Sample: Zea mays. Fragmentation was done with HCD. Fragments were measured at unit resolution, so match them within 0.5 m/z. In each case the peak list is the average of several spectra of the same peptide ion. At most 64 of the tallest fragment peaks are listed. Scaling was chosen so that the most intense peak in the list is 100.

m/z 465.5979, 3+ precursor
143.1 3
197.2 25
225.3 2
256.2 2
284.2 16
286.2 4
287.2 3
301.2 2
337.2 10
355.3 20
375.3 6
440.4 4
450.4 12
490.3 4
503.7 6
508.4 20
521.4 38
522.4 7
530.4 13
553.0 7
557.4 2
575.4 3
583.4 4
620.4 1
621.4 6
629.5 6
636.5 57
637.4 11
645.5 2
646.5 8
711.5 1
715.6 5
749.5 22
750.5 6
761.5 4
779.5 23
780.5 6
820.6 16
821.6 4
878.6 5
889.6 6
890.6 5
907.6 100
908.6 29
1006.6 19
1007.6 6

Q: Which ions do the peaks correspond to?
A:
y3 +FRK	450.4
y4 +A	521.4
y5 +D	636.5
y6 +I	749.5
y6++	375.3
y7 +A	820.6
y8 +S	907.6
y9 +V	1006.6
b5	575.4
b6 +A	646.5
y2-NH3	286.2
y8-H2O	889.6
b5-H2O	557.4
b6-NH3	629.5
y4 isotope	522.4
y5 isotope	637.4
y6 isotope	750.5
y7 isotope	821.6
y8 isotope	908.6
y9 isotope	1007.6

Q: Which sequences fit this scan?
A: YKPVSAIDAFRK
Confidence: secure, 99%

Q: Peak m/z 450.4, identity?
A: m/z 450.4, ion y3, the last 3 residues (FRK), charge 1+.

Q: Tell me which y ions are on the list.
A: y3, y4, y5, y6, y7, y8 and y9.

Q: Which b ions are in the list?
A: b5 and b6.